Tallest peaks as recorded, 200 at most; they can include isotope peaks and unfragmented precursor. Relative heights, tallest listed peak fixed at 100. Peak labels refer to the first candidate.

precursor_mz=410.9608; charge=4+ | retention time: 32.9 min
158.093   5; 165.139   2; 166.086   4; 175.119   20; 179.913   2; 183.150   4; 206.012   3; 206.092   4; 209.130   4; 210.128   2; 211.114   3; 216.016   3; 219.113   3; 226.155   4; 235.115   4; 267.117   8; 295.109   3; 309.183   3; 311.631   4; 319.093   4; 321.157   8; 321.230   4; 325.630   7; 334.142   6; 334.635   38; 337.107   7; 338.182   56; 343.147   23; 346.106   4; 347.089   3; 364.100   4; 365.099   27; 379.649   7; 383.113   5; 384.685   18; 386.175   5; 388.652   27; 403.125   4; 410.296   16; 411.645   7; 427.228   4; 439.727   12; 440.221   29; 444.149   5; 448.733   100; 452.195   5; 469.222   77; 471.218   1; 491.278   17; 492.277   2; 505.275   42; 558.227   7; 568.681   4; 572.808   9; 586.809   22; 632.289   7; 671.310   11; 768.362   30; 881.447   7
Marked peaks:
m/z 158.093: y1-NH3
m/z 175.119: y1
m/z 209.130: b2-NH3
m/z 226.155: b2
m/z 235.115: y3(2+)
m/z 267.117: internal YM-CO
m/z 295.109: internal YM
m/z 321.157: y2-NH3
m/z 321.230: b3-H2O
m/z 338.182: y2
m/z 386.175: internal DNR
m/z 439.727: b8-H2O(2+)
m/z 440.221: b8-NH3(2+)
m/z 448.733: b8(2+)
m/z 452.195: y3-NH3
m/z 469.222: y3
m/z 505.275: b9(2+)
m/z 586.809: b10(2+)
m/z 632.289: y4
Call: KPLGDNRDIYMYR
Est. probability: 0.99
Not ruled out: -
PTMs: none; Error: +0.0 ppm; Bond coverage: 6 of 12; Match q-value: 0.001; Measured neutral mass: 1639.814 Da; Residues whose order the peaks leave open: K1-P2, L3-D8

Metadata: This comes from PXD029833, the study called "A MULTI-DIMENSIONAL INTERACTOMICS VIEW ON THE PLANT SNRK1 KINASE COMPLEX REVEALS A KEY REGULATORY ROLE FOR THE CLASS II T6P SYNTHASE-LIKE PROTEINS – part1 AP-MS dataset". Taxon: Arabidopsis thaliana. The digest was prepared with trypsin.